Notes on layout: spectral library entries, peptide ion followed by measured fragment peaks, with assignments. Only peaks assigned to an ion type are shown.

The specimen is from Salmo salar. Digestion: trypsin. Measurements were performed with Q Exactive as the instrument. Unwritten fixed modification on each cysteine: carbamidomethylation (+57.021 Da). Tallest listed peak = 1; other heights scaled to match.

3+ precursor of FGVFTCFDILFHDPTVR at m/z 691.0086
175.119 -- 0.08 "y1"
205.097 -- 0.29 "b2"
249.123 -- 0.03 "internal FT"
253.093 -- 0.04 "internal HD"
262.085 -- 0.09 "internal TC"
280.111 -- 0.05 "internal CF-CO"
304.165 -- 0.10 "b3"
308.106 -- 0.03 "internal CF"
362.690 -- 0.05 "y6²⁺"
376.188 -- 0.02 "internal FDI"
391.143 -- 0.06 "internal FTC-H2O"
400.162 -- 0.04 "internal FHD"
409.154 -- 0.03 "internal FTC"
423.133 -- 0.18 "internal CFD"
454.277 -- 0.04 "y4-H2O"
455.261 -- 0.06 "y4-NH3"
472.287 -- 1.00 "y4"
492.766 -- 0.02 "y8²⁺"
508.220 -- 0.03 "internal VFTC"
513.247 -- 0.02 "internal LFHD"
524.181 -- 0.08 "internal TCFD"
549.307 -- 0.04 "y9²⁺"
587.314 -- 0.11 "y5"
606.823 -- 0.02 "y10²⁺"
680.357 -- 0.04 "y11²⁺"
724.373 -- 0.20 "y6"
810.898 -- 0.06 "y13²⁺"
871.440 -- 0.29 "y7"
984.525 -- 0.24 "y8"
1097.607 -- 0.09 "y9"
1212.634 -- 0.10 "y10"
1359.706 -- 0.07 "y11"
1519.742 -- 0.02 "y12"
Conf.: almost certain, 99%

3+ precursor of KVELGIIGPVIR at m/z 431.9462
155.081 -- 0.08 "internal GP"
175.119 -- 0.31 "y1"
242.665 -- 0.24 "y4²⁺"
254.150 -- 0.11 "internal GPV"
271.175 -- 0.12 "y5²⁺"
288.202 -- 0.14 "y2"
357.213 -- 0.04 "b3"
367.232 -- 0.06 "internal IGPV"
387.270 -- 0.20 "y3"
413.238 -- 0.08 "internal ELGI"
484.322 -- 0.48 "y4"
499.324 -- 0.06 "a5"
524.320 -- 0.07 "y5-NH3"
527.318 -- 0.20 "b5"
541.345 -- 1.00 "y5"
612.405 -- 0.15 "a6"
640.401 -- 0.47 "b6"
654.427 -- 0.23 "y6"
Conf.: almost certain, 99%